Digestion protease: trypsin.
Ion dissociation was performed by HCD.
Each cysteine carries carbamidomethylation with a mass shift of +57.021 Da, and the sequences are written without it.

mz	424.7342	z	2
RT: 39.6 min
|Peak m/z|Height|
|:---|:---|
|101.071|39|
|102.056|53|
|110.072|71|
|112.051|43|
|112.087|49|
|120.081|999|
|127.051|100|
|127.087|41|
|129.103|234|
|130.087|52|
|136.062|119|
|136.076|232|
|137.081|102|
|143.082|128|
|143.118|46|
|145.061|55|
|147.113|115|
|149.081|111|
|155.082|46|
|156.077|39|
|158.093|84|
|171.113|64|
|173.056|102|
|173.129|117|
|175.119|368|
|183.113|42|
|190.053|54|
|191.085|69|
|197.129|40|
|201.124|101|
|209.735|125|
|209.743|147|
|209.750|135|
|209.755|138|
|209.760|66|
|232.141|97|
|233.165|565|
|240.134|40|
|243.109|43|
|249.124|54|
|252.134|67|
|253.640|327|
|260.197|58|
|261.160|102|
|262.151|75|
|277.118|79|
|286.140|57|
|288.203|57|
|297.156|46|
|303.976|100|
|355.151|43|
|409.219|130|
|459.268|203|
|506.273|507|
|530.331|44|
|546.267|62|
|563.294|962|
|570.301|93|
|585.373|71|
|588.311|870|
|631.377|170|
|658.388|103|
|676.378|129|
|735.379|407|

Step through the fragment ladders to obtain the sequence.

Converting the precursor at m/z 424.7342 (2+) to neutral mass gives 847.454 Da.

The y-ion series, read from the C-terminus, with a start of 19.018 (water plus a proton):
y1 175.119: +156.101 = R
y2 232.141: +57.022 = G
y4 459.268: +227.127 = perhaps A + R, or L/I + N, or Q + V (order unknown)
y5 588.311: +129.043 = E
y6 735.379: +147.068 = F
From the last y ion to the whole peptide (MH+): 113.08 = L/I

Partial sequence: LFE[227.127]GR. Leu and Ile weigh the same, so both are written L.

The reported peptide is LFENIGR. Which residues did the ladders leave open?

Gap 227.127 -> NI (227.127)
The peptide's calculated mass is 847.455 Da.

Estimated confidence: 0.95
Peak assignments: 102.056 (Imm-E), 112.087 (Imm-R-17), 120.081 (Imm-F), 158.093 (y_1-17), 175.119 (y_1), 232.141 (y_2), 233.165 (a_2), 261.160 (b_2), 459.268 (y_4), 570.301 (y_5-18), 588.311 (y_5), 735.379 (y_6)